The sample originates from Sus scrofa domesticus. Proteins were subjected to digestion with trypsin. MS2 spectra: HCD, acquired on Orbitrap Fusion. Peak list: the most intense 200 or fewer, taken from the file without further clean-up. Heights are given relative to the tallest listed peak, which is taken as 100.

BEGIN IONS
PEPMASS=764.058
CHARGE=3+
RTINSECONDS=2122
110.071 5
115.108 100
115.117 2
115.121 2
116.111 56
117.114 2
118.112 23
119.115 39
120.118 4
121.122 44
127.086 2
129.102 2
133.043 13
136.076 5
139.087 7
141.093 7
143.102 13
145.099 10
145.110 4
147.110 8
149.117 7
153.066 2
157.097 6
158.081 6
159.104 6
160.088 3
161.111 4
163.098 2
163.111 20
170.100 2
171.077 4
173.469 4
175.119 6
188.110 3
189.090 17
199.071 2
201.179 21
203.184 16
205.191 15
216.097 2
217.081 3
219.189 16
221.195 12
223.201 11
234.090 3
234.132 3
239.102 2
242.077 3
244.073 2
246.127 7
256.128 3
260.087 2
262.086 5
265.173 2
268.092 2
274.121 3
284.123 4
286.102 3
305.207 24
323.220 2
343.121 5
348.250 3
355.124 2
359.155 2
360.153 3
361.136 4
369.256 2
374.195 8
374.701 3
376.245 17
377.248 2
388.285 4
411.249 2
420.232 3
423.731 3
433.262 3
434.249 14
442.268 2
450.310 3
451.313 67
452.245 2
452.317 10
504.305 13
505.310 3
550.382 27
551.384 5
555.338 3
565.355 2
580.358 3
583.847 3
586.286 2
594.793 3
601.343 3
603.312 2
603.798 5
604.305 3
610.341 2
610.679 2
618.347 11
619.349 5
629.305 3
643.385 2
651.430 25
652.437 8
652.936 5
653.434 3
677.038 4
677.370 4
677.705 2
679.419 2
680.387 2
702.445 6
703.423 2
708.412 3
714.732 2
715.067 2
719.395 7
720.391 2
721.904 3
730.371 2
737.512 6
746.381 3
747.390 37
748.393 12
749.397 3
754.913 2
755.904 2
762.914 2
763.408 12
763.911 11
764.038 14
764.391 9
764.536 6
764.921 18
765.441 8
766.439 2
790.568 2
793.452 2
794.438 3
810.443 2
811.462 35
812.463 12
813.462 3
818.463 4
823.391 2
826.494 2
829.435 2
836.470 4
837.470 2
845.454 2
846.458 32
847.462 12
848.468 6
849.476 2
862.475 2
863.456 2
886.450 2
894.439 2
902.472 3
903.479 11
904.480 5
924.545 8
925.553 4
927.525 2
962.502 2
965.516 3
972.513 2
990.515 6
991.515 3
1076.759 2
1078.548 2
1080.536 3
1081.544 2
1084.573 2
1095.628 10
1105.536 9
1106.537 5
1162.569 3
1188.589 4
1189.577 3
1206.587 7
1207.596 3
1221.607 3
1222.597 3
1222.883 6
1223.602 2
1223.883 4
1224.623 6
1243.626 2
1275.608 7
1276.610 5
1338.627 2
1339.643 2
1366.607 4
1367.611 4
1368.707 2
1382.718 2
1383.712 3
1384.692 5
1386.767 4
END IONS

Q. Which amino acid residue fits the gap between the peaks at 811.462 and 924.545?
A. Difference 113.083, in line with leucine or isoleucine (L/I) (residue mass 113.084).

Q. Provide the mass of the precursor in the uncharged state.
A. 2289.152 Da [(m/z − 1.00728) × 3].

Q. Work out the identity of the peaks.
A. 451.31 y1 +K(+304.21), 550.38 y2 +V, 651.43 y3 +T, 811.46 y4 +C(+57.02), 924.55 y5 +I, 1084.57 y6 +C(+57.02), 376.25 b1 +(+304.21)-A, 504.31 b2 +Q, 618.35 b3 +N, 747.39 b4 +E, 846.46 b5 +V, 903.48 b6 +G, 990.52 b7 +S, 1105.54 b8 +D, 1206.59 b9 +T, 1366.61 b10 +C(+57.02), 793.45 y4-H2O, 794.44 y4-NH3, 829.44 b5-NH3, 886.45 b6-NH3, 348.25 a1, 719.40 a4, 818.46 a5, 1338.63 a10, 129.10 int(VG-CO), 157.10 int(VG), 199.07 int(DT-H2O), 217.08 int(DT), 234.09 int(TC(+57.02)-CO), 242.08 int(GSD-H2O), 244.07 int(TC(+57.02)-H2O), 246.13 int(C(+57.02)I-CO), 260.09 int(GSD), 262.09 int(TC(+57.02)), 274.12 int(C(+57.02)I), 359.16 int(VGSD), 361.14 int(GSDT), 133.04 imm. C(cam), 115.11 reporter ion, 115.12 reporter ion, 115.12 reporter ion, 116.11 reporter ion, 117.11 reporter ion, 118.11 reporter ion, 119.12 reporter ion, 120.12 reporter ion, 121.12 reporter ion, 377.25 b1 13C, 452.32 y1 13C, 505.31 b2 13C, 551.38 y2 13C, 619.35 b3 13C, 652.44 y3 13C, 748.39 b4 13C, 749.40 b4 13C2, 812.46 y4 13C, 813.46 y4 13C2, 847.46 b5 13C, 848.47 b5 13C2, 849.48 b5 13C3, 904.48 b6 13C, 925.55 y5 13C, 991.52 b7 13C, 1106.54 b8 13C, 1207.60 b9 13C, 1367.61 b10 13C

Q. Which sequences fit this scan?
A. (+304.21)-AQNEVGSDTC(+57.02)IC(+57.02)TVK(+304.21)
Chance of being right: 99%

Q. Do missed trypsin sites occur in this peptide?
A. Missed sites: 0.

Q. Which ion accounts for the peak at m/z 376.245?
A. The ion at m/z 376.245 is b1, corresponding to the first residue (A), charge 1+.